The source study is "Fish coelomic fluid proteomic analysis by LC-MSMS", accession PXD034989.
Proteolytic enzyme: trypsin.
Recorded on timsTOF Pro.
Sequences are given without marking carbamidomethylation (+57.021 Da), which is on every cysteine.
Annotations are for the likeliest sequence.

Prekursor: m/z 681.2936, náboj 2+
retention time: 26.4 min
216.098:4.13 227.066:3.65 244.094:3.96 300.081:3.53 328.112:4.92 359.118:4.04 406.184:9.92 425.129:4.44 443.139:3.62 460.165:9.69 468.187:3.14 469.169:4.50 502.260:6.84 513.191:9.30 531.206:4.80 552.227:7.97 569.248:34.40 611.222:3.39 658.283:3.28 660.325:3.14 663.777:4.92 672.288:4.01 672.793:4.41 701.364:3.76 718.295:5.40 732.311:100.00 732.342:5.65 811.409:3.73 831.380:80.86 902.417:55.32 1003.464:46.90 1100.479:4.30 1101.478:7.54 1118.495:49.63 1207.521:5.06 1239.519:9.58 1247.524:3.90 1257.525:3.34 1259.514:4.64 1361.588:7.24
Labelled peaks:
216.098 → a2
227.066 → b2-NH3
244.094 → b2
359.118 → b3
406.184 → y3
443.139 → b4-NH3
460.165 → b4
513.191 → b5-H2O
531.206 → b5
552.227 → y4-NH3
569.248 → y4
672.288 → prec-H2O++
672.793 → prec-H2O++ isotope
732.311 → y5
831.380 → y6
902.417 → y7
1003.464 → y8
1100.479 → y9-H2O
1118.495 → y9
1247.524 → y10
Best candidate: NEDTAVYYCAR (0.99)
PTMs: only the fixed ones | Molecular formula: C57H84N16O21S | Precursor error: +0.6 ppm | Share of listed intensity explained: 82% | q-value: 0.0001 | Measured neutral mass: 1360.573 Da | Order not shown by the fragments: C9-R11